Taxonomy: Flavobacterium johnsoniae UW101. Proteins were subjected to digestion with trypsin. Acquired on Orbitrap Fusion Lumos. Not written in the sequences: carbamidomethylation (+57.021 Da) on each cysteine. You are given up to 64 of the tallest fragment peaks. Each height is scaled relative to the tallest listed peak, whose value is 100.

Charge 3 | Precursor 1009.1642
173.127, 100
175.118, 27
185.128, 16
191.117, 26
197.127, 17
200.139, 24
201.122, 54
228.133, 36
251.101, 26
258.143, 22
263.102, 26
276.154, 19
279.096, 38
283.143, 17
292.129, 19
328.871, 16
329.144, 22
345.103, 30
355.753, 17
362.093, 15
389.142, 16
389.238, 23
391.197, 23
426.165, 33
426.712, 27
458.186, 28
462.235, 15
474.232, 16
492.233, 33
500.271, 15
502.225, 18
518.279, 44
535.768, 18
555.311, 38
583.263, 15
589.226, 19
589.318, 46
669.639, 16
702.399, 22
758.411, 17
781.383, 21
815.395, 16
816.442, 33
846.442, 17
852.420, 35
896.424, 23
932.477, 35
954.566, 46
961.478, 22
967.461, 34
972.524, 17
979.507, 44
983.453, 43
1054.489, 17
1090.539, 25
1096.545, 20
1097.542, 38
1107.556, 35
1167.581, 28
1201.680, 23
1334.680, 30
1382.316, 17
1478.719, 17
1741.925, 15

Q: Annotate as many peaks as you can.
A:
173.127 a2
185.128 internal-LA
200.139 internal-NI-CO
201.122 b2
228.133 internal-NI
251.101 internal-YD-CO
258.143 b5(2+)
276.154 y2
279.096 internal-YD
292.129 internal-QY
329.144 internal-DVN
389.238 y3
391.197 b7(2+)
426.165 internal-FYD
426.712 b8(2+)
462.235 internal-YNLA
492.233 b9(2+)
500.271 y4-H2O
518.279 y4
589.318 y5
702.399 y6
781.383 b7
816.442 y7
852.420 b8
979.507 y8
983.453 b9
1090.539 y9-NH3
1096.545 b10
1107.556 y9
1167.581 b11
1334.680 y11

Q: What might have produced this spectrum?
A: {"SLADKHEAMIAFYDVNIQYNLAELEK": 0.99}

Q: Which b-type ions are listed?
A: b2, b5, b7, b8, b9, b10 and b11.

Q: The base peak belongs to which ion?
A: m/z 173.127, ion a2, the first 2 residues (SL), charge 1+, minus CO.